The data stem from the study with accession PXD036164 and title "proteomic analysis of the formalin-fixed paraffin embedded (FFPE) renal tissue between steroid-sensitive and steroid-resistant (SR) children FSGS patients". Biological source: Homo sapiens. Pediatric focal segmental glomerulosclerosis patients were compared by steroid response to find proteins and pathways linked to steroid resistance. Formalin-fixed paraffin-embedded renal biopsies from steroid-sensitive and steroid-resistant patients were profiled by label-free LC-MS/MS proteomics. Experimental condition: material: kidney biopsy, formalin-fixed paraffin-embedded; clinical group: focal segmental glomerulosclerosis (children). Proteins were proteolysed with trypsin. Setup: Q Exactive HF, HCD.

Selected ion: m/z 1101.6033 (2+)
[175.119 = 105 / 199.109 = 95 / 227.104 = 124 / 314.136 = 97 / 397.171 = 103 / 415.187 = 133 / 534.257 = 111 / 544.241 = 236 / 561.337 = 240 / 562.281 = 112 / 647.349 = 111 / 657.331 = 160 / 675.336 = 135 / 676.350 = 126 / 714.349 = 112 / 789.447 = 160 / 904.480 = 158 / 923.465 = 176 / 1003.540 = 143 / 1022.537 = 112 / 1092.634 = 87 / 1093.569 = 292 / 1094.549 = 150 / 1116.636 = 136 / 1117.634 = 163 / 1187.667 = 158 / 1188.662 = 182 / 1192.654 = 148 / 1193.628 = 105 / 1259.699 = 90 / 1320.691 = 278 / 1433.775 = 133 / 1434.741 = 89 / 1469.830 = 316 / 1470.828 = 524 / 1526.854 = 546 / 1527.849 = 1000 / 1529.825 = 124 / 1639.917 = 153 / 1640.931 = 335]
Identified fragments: 1093.569: y10; 1320.691: y12; 923.465: y8; 1192.654: y11; 1433.775: y13; 1529.825: y14-NH3; 1022.537: y9; 175.119: y1
What it could be:
1) LEIGQDLIQVAVAQYADTVR [90%]
Modified residues: none | Molecular formula: C97H160N26O32 | Calculated mass: 2201.1692 Da | Error: +10.4 ppm | Explained intensity: 18% | Protein's organism: Homo sapiens | Observed mass: 2201.192 Da